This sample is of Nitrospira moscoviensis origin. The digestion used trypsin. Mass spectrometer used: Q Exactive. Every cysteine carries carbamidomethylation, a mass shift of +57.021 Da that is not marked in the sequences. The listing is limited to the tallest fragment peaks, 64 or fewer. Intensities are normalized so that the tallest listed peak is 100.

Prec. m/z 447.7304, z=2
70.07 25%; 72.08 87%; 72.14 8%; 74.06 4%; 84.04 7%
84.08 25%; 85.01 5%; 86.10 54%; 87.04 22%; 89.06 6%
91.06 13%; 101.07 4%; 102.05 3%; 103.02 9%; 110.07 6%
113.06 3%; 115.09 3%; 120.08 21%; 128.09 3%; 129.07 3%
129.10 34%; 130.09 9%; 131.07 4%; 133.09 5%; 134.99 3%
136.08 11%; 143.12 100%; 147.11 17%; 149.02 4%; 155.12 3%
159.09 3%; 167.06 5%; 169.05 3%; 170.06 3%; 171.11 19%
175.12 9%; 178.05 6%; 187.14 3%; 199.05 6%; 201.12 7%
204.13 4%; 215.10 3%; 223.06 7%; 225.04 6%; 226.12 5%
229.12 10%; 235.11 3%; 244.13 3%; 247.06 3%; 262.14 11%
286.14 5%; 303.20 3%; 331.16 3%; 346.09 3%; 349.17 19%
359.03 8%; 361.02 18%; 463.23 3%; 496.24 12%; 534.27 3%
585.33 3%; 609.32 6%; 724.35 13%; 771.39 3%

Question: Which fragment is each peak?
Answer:
- y1+, 147.11
- y2+, 262.14
- y3+, 349.17
- y4+, 496.24
- y5+, 609.32
- y6+, 724.35
- b2+, 171.11
- b3+, 286.14
- y1-H2O+, 129.10
- y1-NH3+, 130.09
- y2-H2O+, 244.13
- y3-H2O+, 331.16
- a2+, 143.12
- internal DL-CO, 201.12
- internal VD, 215.10
- internal DL, 229.12
- internal FS, 235.11
- immonium V, 72.08
- immonium K-NH3, 84.08
- immonium L/I, 86.10
- immonium F, 120.08

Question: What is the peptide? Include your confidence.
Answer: AVDLFSDK
Match probability: 99%

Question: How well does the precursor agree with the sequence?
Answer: Calc. m/z 447.7320, error -3.6 ppm.